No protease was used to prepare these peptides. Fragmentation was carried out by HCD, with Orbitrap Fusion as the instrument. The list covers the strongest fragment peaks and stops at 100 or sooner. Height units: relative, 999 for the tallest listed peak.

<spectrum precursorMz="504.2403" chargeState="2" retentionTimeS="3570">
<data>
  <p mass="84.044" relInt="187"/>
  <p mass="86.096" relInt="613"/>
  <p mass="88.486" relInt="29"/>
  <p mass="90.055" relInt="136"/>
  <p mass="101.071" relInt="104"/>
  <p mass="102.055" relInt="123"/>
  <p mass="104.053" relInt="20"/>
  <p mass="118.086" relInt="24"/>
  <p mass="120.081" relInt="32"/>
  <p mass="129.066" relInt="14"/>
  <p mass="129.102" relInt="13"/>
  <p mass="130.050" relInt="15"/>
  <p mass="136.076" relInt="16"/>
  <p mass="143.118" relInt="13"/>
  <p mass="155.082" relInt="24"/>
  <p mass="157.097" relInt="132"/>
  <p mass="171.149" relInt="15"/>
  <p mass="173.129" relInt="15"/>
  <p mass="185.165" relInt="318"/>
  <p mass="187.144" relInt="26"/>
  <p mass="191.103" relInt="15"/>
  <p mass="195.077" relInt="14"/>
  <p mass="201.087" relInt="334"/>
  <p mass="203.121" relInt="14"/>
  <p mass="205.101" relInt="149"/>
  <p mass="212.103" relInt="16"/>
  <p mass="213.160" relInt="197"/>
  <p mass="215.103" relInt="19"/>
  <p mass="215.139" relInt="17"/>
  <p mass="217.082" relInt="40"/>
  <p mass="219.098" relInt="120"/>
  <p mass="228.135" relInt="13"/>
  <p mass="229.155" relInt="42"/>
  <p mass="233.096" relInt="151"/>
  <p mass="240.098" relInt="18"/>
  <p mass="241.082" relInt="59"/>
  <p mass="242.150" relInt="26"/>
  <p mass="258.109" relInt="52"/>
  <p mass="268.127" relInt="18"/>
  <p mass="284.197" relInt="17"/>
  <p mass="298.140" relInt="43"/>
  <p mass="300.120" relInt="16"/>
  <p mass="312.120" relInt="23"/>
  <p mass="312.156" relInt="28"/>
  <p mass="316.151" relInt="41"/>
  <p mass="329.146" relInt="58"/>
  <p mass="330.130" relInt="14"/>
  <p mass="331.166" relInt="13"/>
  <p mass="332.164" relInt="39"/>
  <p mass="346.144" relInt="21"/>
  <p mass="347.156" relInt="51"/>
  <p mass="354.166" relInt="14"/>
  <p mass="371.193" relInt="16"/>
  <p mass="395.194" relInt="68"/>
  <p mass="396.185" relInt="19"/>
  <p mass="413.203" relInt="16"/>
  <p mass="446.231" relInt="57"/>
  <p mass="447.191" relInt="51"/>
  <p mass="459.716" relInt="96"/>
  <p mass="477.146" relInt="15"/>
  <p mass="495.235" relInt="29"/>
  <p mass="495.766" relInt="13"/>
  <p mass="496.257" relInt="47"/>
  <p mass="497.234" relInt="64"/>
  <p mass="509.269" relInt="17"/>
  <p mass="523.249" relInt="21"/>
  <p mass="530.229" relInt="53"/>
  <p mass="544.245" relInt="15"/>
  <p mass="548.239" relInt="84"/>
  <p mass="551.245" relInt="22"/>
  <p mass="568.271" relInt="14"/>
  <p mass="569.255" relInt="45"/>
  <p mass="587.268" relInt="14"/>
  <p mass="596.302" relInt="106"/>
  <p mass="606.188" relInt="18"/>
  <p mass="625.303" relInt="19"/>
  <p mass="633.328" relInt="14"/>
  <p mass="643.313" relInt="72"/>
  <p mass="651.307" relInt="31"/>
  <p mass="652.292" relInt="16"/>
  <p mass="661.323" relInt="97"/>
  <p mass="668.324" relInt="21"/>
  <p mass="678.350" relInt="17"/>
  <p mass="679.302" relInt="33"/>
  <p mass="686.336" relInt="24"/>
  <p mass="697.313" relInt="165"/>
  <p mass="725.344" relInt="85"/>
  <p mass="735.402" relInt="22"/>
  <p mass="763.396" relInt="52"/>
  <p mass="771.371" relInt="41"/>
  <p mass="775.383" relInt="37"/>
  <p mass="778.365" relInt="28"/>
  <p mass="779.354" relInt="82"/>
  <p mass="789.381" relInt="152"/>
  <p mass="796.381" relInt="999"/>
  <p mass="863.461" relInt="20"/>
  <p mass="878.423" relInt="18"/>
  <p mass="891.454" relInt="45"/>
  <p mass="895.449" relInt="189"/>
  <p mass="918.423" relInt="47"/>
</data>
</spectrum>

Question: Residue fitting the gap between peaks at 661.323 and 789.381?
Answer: Between the peaks lies a gap of 128.058, matching glutamine (Q), for which the residue mass is 128.059.

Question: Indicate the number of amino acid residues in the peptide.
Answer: Its length is 9 residues.

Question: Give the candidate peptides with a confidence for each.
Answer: TMVDTLQEA, probability 99%

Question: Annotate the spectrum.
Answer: 86.096 is imm L/I | 201.087 is y2-H2O | 84.044 is imm E-H2O | 789.381 is b7 | 233.096 is b2 | 205.101 is a2 | 90.055 is y1 | 102.055 is imm E | 219.098 is y2 | 101.071 is imm Q | 661.323 is b6 | 548.239 is b5 | 643.313 is b6-H2O | 329.146 is y3-H2O | 530.229 is b5-H2O | 347.156 is y3 | 447.191 is b4 | 918.423 is b8 | 298.140 is int. VDT-H2O | 771.371 is b7-H2O | 316.151 is int. VDT | 332.164 is b3 | 775.383 is y7 | 495.235 is prec-H2O++ | 346.144 is int. MVD | 104.053 is imm M | 371.193 is int. LQE | 633.328 is a6 | 330.130 is y3-NH3

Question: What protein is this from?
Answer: Intermediate filament family orphan 2 (IFFO2, Q5TF58), residues 235 to 243.

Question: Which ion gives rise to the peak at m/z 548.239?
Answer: The ion observed at m/z 548.239 is b5. It represents the first 5 residues (TMVDT), charge 1+.

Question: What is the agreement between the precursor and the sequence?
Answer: Calculated m/z: 504.2393; error: +1.9 ppm.

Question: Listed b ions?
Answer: b2, b3, b4, b5, b6, b7 and b8.